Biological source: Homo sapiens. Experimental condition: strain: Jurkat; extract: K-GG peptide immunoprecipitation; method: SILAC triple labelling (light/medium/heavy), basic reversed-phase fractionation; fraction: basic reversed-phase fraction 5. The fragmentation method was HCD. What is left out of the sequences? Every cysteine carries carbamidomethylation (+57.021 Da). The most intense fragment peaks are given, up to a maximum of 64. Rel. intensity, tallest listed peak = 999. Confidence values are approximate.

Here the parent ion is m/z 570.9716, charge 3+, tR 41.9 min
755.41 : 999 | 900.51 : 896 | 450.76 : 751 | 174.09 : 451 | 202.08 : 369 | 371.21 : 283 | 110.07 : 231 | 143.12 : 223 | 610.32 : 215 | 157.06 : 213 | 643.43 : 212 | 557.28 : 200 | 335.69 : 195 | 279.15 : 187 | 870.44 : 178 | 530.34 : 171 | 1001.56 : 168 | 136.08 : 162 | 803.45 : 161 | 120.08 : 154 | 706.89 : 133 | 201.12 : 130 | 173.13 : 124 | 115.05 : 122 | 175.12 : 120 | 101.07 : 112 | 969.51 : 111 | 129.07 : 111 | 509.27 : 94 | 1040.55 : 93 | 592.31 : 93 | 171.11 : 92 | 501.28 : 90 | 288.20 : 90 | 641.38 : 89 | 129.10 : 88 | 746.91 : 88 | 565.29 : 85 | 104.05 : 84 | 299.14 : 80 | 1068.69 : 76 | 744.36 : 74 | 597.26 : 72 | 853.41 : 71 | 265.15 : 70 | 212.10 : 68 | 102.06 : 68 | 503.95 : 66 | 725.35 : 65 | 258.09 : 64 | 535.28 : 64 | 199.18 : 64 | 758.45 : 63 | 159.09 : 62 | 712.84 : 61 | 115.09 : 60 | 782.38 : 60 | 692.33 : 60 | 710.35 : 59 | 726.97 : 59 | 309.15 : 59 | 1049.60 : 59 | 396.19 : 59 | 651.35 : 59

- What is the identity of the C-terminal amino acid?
  Asparagine, written N.

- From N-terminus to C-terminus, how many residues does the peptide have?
  Residues: 15.

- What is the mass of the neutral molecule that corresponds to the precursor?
  1709.893 Da, obtained as 3 × (m/z − 1.00728).

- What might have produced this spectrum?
    NSPPNSLTPCLKIRN	high, 99%

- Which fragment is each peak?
  y4+ 530.34, y5+ 643.43, y6+ 803.45, y7+ 900.51, y7++ 450.76, y8+ 1001.56, y8++ 501.28, y12++ 706.89, y13++ 755.41, y13+++ 503.95, b2+ 202.08, b3+ 299.14, b4+ 396.19, b6+ 597.26, b7+ 710.35, y1-H2O+ 115.05, y13-NH3++ 746.91, b7-H2O+ 692.33, a2+ 174.09, precursor-NH3+++ 565.29, int. SL-CO 173.13, int. SL 201.12, int. PN 212.10, int. PC 258.09, int. PPN 309.15, int. PPNSL 509.27, int. PPNSLT 610.32